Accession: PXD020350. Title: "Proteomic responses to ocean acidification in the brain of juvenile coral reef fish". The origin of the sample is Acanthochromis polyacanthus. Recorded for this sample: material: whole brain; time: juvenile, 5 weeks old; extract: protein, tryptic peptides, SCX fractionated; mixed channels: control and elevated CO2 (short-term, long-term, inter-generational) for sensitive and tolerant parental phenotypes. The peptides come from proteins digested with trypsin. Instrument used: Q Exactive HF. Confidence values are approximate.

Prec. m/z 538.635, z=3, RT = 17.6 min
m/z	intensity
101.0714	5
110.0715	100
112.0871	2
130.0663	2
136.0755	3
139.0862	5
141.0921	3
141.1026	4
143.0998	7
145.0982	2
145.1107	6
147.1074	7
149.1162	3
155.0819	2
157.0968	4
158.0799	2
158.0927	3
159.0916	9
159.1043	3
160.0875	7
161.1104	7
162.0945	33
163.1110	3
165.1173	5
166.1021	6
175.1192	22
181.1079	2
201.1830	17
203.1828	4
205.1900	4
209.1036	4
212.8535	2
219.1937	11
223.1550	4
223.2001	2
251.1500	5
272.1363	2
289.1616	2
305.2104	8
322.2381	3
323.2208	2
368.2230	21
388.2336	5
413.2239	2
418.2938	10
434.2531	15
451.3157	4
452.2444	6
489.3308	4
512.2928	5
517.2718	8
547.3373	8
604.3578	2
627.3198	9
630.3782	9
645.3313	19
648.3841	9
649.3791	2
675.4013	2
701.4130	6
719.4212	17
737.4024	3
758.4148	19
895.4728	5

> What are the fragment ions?
175.1192 is y1 +R; 289.1616 is y2 +N; 388.2336 is y3 +V; 517.2718 is y4 +E; 645.3313 is y5 +Q; 758.4148 is y6 +L; 895.4728 is y7 +H; 434.2531 is b1 +[iTRAQ8plex]-E; 547.3373 is b2 +L; 648.3841 is b3 +T; 719.4212 is b4 +A; 158.0927 is y1-NH3; 272.1363 is y2-NH3; 627.3198 is y5-H2O; 630.3782 is b3-H2O; 701.4130 is b4-H2O; 181.1079 is AH-CO internal; 209.1036 is AH internal; 223.1550 is HL-CO internal; 251.1500 is HL internal; 101.0714 is Q immonium; 110.0715 is H immonium; 112.0871 is R-NH3 immonium; 305.2104 is tag ion

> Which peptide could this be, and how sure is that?
[iTRAQ8plex]-ELTAHLQEVNR
Confidence: 99%
Other candidates: none

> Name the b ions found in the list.
b1, b2, b3 and b4.

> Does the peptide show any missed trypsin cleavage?
No missed sites.

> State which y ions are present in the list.
y1, y2, y3, y4, y5, y6 and y7.

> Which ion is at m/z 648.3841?
m/z 648.3841 = b3; the first 3 residues (ELT), charge 1+.